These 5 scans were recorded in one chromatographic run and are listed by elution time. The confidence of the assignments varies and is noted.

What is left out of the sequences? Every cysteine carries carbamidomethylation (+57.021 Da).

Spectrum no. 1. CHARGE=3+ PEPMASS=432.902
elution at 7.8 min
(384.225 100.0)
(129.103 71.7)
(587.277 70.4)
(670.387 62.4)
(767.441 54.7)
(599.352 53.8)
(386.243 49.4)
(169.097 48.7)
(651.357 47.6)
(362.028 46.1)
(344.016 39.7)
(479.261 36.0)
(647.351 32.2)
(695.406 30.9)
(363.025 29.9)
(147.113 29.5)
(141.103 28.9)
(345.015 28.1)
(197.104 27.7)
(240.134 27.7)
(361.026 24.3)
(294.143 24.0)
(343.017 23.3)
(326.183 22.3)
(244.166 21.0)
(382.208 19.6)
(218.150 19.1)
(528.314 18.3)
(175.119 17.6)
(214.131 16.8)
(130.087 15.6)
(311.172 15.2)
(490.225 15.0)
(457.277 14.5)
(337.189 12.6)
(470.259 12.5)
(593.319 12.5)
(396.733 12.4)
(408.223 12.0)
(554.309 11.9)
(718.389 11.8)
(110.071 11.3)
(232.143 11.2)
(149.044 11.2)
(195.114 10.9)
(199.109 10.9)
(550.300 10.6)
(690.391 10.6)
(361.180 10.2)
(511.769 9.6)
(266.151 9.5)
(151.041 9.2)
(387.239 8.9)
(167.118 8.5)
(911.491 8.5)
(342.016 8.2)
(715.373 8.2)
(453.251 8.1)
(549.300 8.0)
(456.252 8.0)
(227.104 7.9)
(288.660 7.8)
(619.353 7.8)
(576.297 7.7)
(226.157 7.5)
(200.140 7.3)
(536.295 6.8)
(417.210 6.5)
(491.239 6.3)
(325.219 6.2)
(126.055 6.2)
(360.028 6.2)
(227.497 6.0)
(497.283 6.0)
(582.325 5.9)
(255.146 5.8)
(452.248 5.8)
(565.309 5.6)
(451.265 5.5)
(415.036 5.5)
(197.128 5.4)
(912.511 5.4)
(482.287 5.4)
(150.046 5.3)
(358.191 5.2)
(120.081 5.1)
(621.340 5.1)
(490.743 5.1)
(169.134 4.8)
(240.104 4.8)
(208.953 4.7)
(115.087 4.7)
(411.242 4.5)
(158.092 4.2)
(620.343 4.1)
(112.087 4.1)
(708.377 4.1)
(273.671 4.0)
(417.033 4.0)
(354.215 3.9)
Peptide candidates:
1) KQEPVKPEEGR - 90%
Mods: none | Molecular formula: C55H93N17O19 | Matched intensity: 15% | Termini: one end was not made by the enzyme
Fragment matches: 112.087: immonium R-NH3 | 120.081: b2-H2O++ | 158.092: y1-NH3 | 175.119: y1 | 214.131: y2-H2O | 232.143: y2 | 240.134: b2-NH3 | 294.143: y5++ | 358.191: y6++ | 361.180: y3 | 456.252: y8++ | 490.225: y4 | 511.769: y9-H2O++ | 582.325: b5 | 587.277: y5 | 715.373: y6 | 911.491: y8

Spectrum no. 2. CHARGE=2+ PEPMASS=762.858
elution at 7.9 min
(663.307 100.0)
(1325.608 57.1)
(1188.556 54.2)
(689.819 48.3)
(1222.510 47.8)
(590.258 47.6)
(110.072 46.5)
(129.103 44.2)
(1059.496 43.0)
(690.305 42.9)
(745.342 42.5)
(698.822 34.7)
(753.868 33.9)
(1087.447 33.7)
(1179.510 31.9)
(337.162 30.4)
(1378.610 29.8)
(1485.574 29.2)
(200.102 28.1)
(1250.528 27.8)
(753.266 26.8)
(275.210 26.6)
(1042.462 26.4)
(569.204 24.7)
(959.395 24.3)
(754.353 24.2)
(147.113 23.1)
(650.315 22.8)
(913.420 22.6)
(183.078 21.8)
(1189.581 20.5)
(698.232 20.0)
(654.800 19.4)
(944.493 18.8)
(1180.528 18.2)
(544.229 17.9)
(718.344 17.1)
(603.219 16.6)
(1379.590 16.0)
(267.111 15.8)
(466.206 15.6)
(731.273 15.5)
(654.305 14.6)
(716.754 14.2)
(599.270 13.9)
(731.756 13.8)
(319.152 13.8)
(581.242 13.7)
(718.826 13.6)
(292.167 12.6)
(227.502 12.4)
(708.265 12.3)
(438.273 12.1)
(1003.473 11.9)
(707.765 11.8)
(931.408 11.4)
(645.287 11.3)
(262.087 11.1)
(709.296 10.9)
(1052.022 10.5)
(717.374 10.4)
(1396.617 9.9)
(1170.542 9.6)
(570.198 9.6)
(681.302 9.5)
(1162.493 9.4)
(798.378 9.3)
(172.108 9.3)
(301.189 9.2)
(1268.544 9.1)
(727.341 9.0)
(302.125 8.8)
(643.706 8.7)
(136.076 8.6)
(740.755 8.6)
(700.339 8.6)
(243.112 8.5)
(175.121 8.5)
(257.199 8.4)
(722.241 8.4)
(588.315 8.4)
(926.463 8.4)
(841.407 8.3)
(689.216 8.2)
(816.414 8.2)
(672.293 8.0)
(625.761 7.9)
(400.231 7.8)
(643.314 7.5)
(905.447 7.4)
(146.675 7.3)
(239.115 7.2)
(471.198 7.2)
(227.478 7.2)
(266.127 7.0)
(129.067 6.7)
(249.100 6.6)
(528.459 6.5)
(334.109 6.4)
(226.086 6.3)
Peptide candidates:
1) AQHEDQVEQYKK plus a sodium ion in place of a proton (+21.982 Da), site not determined - 90%
Fragment matches: 110.072: immonium H | 129.103: y1-H2O | 136.076: immonium Y | 147.113: y1 | 172.108: a2 | 183.078: b2-NH3 | 200.102: b2 | 239.115: HE-CO internal | 249.100: HE-H2O internal | 257.199: y2-H2O | 266.127: QH internal | 267.111: HE internal | 275.210: y2 | 292.167: YK internal | 319.152: b3-H2O | 337.162: b3 | 438.273: y3 | 466.206: b4 | 471.198: b8-H2O++ | 544.229: b9++ | 581.242: b5 | 625.761: b10++ | 654.305: y10-H2O++ | 654.800: y10-NH3++ | 663.307: y10++ | 681.302: b11-NH3++ | 700.339: y5-NH3 | 709.296: b6 | 718.344: y11-H2O++ | 718.826: y11-NH3++ | 727.341: y11++ | 754.353: parent-NH3++ | 816.414: y6 | 926.463: y7-H2O | 944.493: y7 | 959.395: b8 | 1042.462: y8-NH3 | 1059.496: y8 | 1087.447: b9 | 1170.542: y9-H2O | 1188.556: y9 | 1222.510: a10 | 1250.528: b10 | 1325.608: y10 | 1378.610: b11

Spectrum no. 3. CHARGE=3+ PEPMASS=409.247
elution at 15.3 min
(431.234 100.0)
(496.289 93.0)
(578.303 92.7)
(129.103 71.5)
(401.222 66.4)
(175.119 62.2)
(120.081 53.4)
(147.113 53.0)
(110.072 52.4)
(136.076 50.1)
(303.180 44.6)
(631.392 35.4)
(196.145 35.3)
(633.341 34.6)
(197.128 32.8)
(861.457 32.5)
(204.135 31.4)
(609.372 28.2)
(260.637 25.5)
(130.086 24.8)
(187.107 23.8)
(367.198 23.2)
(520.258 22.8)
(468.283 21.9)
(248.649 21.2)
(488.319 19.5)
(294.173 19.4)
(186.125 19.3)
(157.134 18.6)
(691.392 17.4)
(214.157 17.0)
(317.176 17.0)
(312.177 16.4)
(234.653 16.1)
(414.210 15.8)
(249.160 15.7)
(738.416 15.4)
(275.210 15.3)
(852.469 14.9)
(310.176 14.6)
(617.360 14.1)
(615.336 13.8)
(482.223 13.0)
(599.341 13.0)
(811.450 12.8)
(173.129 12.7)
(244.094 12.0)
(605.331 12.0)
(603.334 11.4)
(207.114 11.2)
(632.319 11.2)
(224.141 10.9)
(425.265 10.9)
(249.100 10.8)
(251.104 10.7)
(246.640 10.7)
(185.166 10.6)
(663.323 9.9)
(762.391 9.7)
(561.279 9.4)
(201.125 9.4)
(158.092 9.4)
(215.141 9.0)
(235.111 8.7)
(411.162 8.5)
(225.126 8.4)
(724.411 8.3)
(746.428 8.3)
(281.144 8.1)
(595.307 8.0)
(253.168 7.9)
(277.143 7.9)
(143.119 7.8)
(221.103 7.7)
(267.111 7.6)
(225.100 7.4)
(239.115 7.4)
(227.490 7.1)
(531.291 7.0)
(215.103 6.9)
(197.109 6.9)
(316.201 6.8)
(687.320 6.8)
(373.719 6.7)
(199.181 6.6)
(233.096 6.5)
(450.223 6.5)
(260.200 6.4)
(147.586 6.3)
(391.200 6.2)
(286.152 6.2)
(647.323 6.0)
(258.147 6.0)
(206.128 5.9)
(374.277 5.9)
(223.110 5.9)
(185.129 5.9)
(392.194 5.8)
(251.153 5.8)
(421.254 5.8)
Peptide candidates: not identified

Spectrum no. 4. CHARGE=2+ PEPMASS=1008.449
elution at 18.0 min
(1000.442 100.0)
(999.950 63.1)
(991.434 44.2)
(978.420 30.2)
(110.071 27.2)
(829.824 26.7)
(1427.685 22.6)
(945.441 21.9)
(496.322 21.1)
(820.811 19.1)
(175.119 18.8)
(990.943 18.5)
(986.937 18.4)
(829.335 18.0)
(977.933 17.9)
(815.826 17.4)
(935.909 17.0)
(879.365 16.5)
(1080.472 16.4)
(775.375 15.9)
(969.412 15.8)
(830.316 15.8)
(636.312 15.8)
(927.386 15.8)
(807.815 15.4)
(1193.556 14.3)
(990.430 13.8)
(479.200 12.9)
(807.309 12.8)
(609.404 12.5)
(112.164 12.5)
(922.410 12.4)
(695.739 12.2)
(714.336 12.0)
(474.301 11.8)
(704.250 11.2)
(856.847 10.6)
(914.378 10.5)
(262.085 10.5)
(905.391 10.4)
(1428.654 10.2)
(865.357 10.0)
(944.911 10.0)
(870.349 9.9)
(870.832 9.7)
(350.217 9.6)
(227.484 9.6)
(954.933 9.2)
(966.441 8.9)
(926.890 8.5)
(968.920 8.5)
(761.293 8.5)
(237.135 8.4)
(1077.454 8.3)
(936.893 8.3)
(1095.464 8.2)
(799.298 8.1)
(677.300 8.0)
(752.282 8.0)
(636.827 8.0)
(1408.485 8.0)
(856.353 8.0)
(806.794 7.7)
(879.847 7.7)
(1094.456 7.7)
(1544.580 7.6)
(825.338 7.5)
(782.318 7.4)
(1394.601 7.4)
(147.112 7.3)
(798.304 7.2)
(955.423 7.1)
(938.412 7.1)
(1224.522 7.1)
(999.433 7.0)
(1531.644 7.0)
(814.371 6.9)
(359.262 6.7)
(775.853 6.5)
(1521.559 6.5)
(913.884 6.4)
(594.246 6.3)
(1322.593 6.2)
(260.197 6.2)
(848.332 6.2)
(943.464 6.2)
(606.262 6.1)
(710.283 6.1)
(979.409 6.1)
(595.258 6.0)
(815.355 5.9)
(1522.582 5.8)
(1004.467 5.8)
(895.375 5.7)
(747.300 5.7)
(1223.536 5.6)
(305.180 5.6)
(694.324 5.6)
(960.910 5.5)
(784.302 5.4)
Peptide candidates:
1) QQTQHAVEGDCDIHVLK with a calcium ion in place of two protons (+37.947 Da); the site is not settled - 90%
Fragment matches: 110.071: immonium H | 147.112: y1 | 260.197: y2 | 350.217: IHV internal | 359.262: y3 | 496.322: y4 | 606.262: b5-NH3 | 609.404: y5 | 677.300: b6-NH3 | 694.324: b6 | 695.739: b12-NH3++ | 704.250: b12++ | 752.282: b13-NH3++ | 775.375: b7-H2O | 820.811: b14-NH3++ | 870.349: b15-NH3++ | 905.391: y7-NH3 | 922.410: y7 | 926.890: b16-NH3++ | 927.386: b16-NH3++ iso1 | 935.909: y16-NH3++ | 999.433: parent-H2O++ | 999.950: parent-NH3++ | 1077.454: b10-NH3 | 1094.456: y9 | 1095.464: y9 iso1 | 1322.593: y11

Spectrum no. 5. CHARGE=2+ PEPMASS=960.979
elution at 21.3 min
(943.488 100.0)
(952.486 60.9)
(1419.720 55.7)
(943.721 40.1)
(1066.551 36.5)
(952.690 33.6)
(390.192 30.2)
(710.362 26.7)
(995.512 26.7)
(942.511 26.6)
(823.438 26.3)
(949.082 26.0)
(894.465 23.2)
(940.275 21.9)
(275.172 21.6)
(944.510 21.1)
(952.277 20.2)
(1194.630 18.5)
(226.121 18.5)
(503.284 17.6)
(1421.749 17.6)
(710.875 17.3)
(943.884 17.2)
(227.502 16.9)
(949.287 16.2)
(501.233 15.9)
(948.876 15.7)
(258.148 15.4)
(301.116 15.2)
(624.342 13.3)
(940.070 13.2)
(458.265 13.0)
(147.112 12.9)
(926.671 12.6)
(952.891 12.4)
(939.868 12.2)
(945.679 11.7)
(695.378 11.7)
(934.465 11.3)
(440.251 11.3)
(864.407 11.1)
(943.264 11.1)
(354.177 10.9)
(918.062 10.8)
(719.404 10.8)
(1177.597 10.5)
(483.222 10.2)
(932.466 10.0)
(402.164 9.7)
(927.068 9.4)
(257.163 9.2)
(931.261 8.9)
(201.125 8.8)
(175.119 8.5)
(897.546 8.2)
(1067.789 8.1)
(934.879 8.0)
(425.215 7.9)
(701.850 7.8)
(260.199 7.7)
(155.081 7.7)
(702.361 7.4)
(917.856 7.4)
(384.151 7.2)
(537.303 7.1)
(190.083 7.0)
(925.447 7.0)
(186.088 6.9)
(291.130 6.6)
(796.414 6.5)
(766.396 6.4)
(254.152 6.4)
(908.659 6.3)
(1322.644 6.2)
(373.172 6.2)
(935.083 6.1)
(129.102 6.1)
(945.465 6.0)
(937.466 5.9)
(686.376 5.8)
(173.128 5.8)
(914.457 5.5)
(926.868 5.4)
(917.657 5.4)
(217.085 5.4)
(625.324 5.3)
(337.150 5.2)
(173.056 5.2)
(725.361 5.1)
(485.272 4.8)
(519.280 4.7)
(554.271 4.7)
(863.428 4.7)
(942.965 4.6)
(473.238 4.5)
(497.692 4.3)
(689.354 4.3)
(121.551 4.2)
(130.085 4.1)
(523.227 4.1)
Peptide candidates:
1) VTN(deam)GQPQQATAGAASGGYIK isolated at M+1 - 90%
Mods: deamidation on N3 | Molecular formula: C81H130N24O30 | Matched intensity: 30%
Fragment matches: 129.102: y1-H2O | 130.085: y1-NH3 | 147.112: y1 | 173.128: a2 | 201.125: b2 | 260.199: y2 | 301.116: N(deam)GQ internal | 354.177: QPQ internal | 373.172: b4 | 402.164: TN(deam)GQ internal | 425.215: PQQA internal | 473.238: a5 | 483.222: b5-H2O | 501.233: b5 | 537.303: y5 | 624.342: y6 | 695.378: y7 | 701.850: y15-NH3++ | 710.362: y15++ | 766.396: y8 | 823.438: y9 | 894.465: y10 | 925.447: b9 | 995.512: y11 | 1066.551: y12 | 1177.597: y13-NH3 | 1194.630: y13 | 1322.644: y14 | 1419.720: y15

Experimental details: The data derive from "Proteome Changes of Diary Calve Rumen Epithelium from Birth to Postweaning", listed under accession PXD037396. The sample was obtained from Bos taurus. Experimental condition: strain: Holstein; material: rumen epithelium. Digestion was done with trypsin. MS2 spectra: HCD, acquired on Q Exactive HF.